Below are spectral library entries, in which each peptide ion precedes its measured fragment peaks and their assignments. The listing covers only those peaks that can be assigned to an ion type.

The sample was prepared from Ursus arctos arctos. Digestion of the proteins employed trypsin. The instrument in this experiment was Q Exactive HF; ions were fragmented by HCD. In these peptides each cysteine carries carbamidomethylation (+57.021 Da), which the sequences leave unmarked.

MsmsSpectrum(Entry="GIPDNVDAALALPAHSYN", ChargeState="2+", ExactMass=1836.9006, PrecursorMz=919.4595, ions={
    688.31: (100, "y6"),
    327.13: (37, "internal PDN"),
    520.22: (26, "y4"),
    426.20: (24, "internal PDNV"),
    801.39: (23, "y7"),
    1242.62: (20, "y12"),
    541.22: (20, "internal PDNVD"),
    872.43: (20, "y8"),
    985.51: (19, "y9"),
    671.28: (15, "y6-NH3"),
    136.08: (14, "imm Y"),
    143.12: (13, "a2"),
    1127.57: (12, "y11"),
    1056.53: (11, "y10"),
    670.29: (9, "y6-H2O"),
    579.27: (8, "b6-NH3"),
    502.20: (6, "y4-H2O"),
    836.37: (5, "b9-NH3"),
    1224.59: (5, "y12-H2O"),
    133.06: (5, "y1")
})
Confidence: 99%

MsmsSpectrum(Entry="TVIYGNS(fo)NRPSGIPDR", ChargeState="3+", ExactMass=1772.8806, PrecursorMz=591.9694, ions={
    173.13: (100, "a2"),
    787.39: (85, "y14^2"),
    730.85: (82, "y13^2"),
    649.32: (54, "y12^2"),
    201.12: (51, "b2"),
    175.12: (36, "y1"),
    506.27: (24, "y9^2"),
    741.39: (19, "y7"),
    136.08: (16, "imm Y"),
    249.16: (11, "internal IY-CO"),
    387.20: (11, "y3"),
    370.17: (10, "y3-NH3"),
    449.25: (10, "y8^2"),
    722.34: (7, "y13-NH3^2"),
    778.88: (6, "y14-NH3^2"),
    314.21: (6, "b3"),
    620.81: (5, "y11^2"),
    640.81: (4, "y12-NH3^2"),
    230.08: (3, "internal NS(fo)"),
    1280.60: (3, "y12-NH3"),
    563.78: (3, "y10^2"),
    277.15: (3, "internal IY"),
    158.09: (2, "y1-NH3"),
    721.85: (2, "y13-H2O^2"),
    880.47: (2, "y8-NH3"),
    612.30: (2, "y11-NH3^2"),
    836.93: (2, "y15^2"),
    778.39: (1, "y14-H2O^2"),
    335.14: (1, "internal YGN"),
    497.76: (1, "y9-NH3^2"),
    213.09: (1, "internal PD"),
    644.34: (1, "y6")
})
Confidence: 90%